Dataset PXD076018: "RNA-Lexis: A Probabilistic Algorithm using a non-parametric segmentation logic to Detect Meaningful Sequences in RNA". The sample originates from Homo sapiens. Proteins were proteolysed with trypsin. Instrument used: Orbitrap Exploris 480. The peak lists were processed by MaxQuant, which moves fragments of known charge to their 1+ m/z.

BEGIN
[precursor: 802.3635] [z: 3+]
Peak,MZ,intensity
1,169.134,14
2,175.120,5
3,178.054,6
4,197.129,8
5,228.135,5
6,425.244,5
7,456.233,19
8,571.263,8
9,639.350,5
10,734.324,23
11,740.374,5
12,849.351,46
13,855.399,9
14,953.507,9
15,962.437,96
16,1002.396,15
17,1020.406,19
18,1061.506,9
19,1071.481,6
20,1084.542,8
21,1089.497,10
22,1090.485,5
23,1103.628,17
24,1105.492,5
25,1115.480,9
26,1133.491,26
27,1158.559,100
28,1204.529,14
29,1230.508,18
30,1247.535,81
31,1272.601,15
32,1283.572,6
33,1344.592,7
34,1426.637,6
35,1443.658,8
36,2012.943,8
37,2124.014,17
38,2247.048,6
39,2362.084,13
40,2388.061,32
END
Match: [Carbamyl]-DSFDDRGPSLNPVLDYDHGSR [50%]
Annotated peaks: 169.134 int PV-CO | 175.120 y1 | 197.129 int PV | 228.135 int LN | 425.244 int PVLD | 456.233 y4 | 571.263 y5 | 734.324 y6 | 849.351 y7 | 962.437 y8 | 1002.396 b9-H2O | 1020.406 b9 | 1061.506 y9 | 1105.492 a10 | 1115.480 b10-H2O | 1133.491 b10 | 1158.559 y10 | 1230.508 b11-NH3 | 1247.535 b11 | 1272.601 y11 | 1344.592 b12 | 1426.637 b13-NH3 | 1443.658 b13 | 2012.943 y18 | 2247.048 y20